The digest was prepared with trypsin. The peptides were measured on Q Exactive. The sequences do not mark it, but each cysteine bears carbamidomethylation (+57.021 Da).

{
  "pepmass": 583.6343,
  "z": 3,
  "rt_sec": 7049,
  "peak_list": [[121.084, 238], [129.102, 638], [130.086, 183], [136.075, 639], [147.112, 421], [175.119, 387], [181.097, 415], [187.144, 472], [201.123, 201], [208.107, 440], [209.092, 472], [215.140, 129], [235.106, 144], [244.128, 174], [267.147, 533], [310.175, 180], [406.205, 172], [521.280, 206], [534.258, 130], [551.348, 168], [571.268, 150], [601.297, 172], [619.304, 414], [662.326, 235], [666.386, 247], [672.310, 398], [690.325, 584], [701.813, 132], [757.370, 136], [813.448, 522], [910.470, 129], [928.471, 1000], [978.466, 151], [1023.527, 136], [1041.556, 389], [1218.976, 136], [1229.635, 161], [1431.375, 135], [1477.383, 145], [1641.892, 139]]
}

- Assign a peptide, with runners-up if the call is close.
  QPFFSTIDFDKLYK 0.99

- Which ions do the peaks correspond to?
  - 129.102: y1-18
- 130.086: y1-17
- 136.075: Y immonium
- 147.112: y1
- 187.144: int(TI-28)
- 208.107: b2-18
- 209.092: b2-17
- 215.140: int(TI)
- 235.106: int(FS)
- 244.128: int(DK)
- 310.175: y2
- 521.280: y8^2+
- 551.348: y4
- 666.386: y5
- 690.325: b6-18
- 813.448: y6
- 910.470: y7-18
- 928.471: y7
- 1041.556: y8
- 1229.635: y10

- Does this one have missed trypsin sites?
  Count: 1. Location: after K11.

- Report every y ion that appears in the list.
  y1, y2, y4, y5, y6, y7, y8 and y10.

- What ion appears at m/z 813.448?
  The peak at m/z 813.448 is the ion y6, which here means the last 6 residues (FDKLYK), charge 1+.